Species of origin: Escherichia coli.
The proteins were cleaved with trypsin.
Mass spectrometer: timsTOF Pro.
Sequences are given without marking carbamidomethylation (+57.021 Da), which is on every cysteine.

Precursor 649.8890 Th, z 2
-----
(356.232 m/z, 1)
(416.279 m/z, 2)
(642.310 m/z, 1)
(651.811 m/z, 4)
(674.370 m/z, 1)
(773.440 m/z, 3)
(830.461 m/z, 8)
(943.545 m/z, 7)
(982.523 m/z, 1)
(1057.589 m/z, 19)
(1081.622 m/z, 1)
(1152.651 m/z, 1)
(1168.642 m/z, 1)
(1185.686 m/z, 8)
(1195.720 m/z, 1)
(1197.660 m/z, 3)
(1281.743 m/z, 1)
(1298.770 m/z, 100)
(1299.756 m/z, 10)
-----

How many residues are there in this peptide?
The peptide is 12 residues long.

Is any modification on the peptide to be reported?
The answer is no.

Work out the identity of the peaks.
m/z 356.232: b3
m/z 674.370: y6
m/z 773.440: y7
m/z 830.461: y8
m/z 943.545: y9
m/z 1057.589: y10
m/z 1081.622: b10
m/z 1152.651: b11
m/z 1168.642: y11-NH3
m/z 1185.686: y11
m/z 1298.770: p

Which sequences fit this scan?
LKNLGVEEVVAK
Assignment confidence: 99%
Other contenders: none found